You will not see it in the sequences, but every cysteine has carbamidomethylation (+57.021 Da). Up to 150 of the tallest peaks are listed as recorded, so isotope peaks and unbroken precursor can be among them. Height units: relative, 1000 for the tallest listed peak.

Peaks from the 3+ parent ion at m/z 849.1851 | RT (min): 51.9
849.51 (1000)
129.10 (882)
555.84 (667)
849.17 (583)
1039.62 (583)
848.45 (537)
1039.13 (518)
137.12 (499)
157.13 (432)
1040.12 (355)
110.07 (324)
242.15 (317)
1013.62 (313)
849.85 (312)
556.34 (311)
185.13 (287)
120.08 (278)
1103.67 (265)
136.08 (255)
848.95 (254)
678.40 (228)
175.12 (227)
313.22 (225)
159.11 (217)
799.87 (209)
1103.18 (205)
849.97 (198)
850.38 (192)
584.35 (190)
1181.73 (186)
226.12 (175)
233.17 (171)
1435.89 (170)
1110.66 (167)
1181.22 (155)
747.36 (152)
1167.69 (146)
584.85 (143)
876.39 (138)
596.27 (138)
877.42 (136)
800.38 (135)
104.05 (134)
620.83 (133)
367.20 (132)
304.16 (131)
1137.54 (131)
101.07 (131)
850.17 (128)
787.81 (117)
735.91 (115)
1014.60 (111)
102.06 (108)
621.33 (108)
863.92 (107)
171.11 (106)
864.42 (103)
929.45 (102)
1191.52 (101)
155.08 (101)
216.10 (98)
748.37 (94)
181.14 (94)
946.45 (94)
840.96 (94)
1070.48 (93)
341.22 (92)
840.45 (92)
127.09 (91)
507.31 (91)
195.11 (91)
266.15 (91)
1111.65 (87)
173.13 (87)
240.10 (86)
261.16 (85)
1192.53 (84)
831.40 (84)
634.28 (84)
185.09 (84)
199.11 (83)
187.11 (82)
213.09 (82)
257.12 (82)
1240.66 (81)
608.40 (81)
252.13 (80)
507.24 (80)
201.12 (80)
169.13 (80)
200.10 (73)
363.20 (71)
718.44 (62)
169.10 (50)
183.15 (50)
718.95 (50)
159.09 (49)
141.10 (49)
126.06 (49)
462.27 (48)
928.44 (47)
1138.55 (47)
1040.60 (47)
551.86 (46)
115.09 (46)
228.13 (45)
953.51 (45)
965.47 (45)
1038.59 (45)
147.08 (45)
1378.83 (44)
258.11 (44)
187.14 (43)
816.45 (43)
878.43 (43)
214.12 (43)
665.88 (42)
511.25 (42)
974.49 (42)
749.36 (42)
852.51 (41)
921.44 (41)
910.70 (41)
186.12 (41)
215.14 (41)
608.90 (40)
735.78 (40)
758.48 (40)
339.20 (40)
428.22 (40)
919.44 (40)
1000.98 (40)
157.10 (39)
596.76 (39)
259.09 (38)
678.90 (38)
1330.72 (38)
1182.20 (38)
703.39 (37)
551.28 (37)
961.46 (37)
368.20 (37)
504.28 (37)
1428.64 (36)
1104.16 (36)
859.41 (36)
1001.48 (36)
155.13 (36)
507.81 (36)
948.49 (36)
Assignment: AIGVKPPRGILLYGPPGTGKTLIAR, 90%
PTMs: none | Precursor error: +2.6 ppm | Bonds covered: 11 of 24 | Protein match: Transitional endoplasmic reticulum ATPase (VCP, P55072) | Residues whose order the peaks leave open: A1-I2, P6-L11, P16-T18, G19-A24
Peak labels: 555.84 -> y11(2+), 1039.62 -> y20(2+) isotope, 1039.13 -> y20(2+), 157.13 -> a2, 1040.12 -> y20(2+) 2nd isotope, 242.15 -> b3, 1013.62 -> y10, 556.34 -> y11(2+) isotope, 185.13 -> b2, 1103.67 -> y21(2+) isotope, 136.08 -> imm(Y), 175.12 -> y1, 313.22 -> a4, 1103.18 -> y21(2+), 584.35 -> y12(2+), 1181.73 -> y23(2+) isotope, 1435.89 -> b14, 1110.66 -> y11, 1181.22 -> y23(2+), 1167.69 -> y12, 584.85 -> y12(2+) isotope, 787.81 -> y23(3+), 216.10 -> internal GTG, 341.22 -> b4, 507.31 -> y10(2+), 608.40 -> b12(2+), 252.13 -> internal GPP, 718.44 -> b14(2+), 718.95 -> b14(2+) isotope, 551.86 -> b11(2+), 665.88 -> y13(2+), 608.90 -> b12(2+) isotope, 758.48 -> y7, 507.81 -> y10(2+) isotope

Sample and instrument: Taxonomy: Homo sapiens. Protein cleavage by trypsin. Fragmentation technique: HCD.